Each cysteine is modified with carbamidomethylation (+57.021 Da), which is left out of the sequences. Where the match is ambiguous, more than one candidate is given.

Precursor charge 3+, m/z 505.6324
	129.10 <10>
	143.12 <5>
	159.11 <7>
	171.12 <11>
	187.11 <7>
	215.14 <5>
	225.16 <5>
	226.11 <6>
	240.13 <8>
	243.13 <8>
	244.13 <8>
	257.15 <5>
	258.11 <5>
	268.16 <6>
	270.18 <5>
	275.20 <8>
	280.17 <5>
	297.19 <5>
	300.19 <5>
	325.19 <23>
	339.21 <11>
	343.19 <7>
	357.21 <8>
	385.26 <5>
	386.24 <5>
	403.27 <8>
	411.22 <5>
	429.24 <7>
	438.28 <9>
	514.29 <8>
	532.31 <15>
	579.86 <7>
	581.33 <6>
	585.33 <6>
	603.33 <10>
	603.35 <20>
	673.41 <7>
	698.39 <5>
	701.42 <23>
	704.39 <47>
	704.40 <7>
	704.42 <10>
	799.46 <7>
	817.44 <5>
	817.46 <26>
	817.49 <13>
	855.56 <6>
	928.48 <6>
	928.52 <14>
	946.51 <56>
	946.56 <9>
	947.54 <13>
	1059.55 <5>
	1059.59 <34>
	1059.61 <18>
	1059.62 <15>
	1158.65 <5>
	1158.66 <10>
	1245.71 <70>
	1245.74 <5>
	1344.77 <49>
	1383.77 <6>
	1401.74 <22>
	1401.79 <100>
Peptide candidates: {"LGVSVIELTAEQKK": "confident"}
Modified residues: none
Elemental formula: C67H119N17O22
Precursor mass error: +2.5 ppm
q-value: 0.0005
Measured neutral mass: 1513.875 Da
Matched peaks:
	129.10 <10> <y1-H2O>
	143.12 <5> <a2>
	159.11 <7> <?>
	171.12 <11> <b2>
	187.11 <7> <int VS>
	215.14 <5> <?>
	225.16 <5> <?>
	226.11 <6> <?>
	240.13 <8> <?>
	243.13 <8> <?>
	244.13 <8> <int GVS>
	257.15 <5> <?>
	258.11 <5> <int EQ>
	268.16 <6> <?>
	270.18 <5> <b3>
	275.20 <8> <y2>
	280.17 <5> <?>
	297.19 <5> <?>
	300.19 <5> <int SVI>
	325.19 <23> <?>
	339.21 <11> <b4-H2O>
	343.19 <7> <?>
	357.21 <8> <b4>
	385.26 <5> <y3-H2O>
	386.24 <5> <y3-NH3>
	403.27 <8> <y3>
	411.22 <5> <?>
	429.24 <7> <int SVIE>
	438.28 <9> <b5-H2O>
	514.29 <8> <?>
	532.31 <15> <y4>
	579.86 <7> <?>
	581.33 <6> <?>
	585.33 <6> <y5-H2O>
	603.33 <10> <?>
	603.35 <20> <y5>
	673.41 <7> <?>
	698.39 <5> <?>
	701.42 <23> <?>
	704.39 <47> <?>
	704.40 <7> <y6>
	704.42 <10> <?>
	799.46 <7> <y7-H2O>
	817.44 <5> <?>
	817.46 <26> <y7>
	817.49 <13> <?>
	855.56 <6> <?>
	928.48 <6> <?>
	928.52 <14> <y8-H2O>
	946.51 <56> <y8>
	946.56 <9> <?>
	947.54 <13> <?>
	1059.55 <5> <?>
	1059.59 <34> <?>
	1059.61 <18> <y9>
	1059.62 <15> <?>
	1158.65 <5> <?>
	1158.66 <10> <y10>
	1245.71 <70> <y11>
	1245.74 <5> <?>
	1344.77 <49> <y12>
	1383.77 <6> <y13-H2O>
	1401.74 <22> <?>
	1401.79 <100> <y13>

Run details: Source species: Pseudomonas syringae. Culture supernatants concentrated (3 kDa), acetone precipitated, solubilized in urea/thiourea/CHAPS, trypsin digested; micro-LC C18, TripleTOF 5600+, DDA and DIA (SWATH) label-free. The sample: material: culture supernatant (secretome); medium: hrp-inducing minimal medium (HIM). Proteolytic enzyme: trypsin. Analysis was carried out on TripleTOF 5600.